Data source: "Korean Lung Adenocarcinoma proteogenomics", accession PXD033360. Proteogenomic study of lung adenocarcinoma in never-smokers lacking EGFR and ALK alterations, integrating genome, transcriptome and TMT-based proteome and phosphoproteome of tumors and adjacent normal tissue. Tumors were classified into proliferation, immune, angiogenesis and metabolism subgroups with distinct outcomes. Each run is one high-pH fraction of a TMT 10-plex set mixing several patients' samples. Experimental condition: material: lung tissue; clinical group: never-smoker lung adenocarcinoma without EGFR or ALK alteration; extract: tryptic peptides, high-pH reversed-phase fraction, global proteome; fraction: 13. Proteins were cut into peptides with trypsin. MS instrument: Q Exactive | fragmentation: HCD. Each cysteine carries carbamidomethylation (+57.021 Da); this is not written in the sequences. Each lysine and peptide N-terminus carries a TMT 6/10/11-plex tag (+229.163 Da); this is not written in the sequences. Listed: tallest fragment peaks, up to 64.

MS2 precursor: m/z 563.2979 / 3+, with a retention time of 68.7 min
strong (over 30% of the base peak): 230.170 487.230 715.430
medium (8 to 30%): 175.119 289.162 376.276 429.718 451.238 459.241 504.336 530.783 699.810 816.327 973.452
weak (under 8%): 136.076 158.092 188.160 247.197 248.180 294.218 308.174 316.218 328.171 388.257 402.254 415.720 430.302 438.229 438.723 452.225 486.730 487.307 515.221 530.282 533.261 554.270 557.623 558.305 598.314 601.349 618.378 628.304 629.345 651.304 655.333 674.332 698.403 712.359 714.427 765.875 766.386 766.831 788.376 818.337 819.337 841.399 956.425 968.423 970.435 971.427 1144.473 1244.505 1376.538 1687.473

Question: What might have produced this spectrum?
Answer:
1. NDRGGEDPNQK	secure

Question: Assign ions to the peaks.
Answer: 487.230 is b7^2+, 715.430 is y4, 230.170 is cleaved tag, 429.718 is b6^2+, 459.241 is b2, 504.336 is y2, 376.276 is y1, 973.452 is b7, 618.378 is y3, 308.174 is b3^2+, 956.425 is b7-NH3, 712.359 is b5-NH3, 598.314 is b3-NH3, 557.623 is p-NH3^3+, 316.218 is a1, 601.349 is y3-NH3, 487.307 is y2-NH3, 698.403 is y4-NH3, 841.399 is b6-NH3, 655.333 is b4-NH3, 328.171 is b4-NH3^2+

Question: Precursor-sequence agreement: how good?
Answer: Using the theoretical m/z of 563.2970, one obtains an error of +1.6 ppm.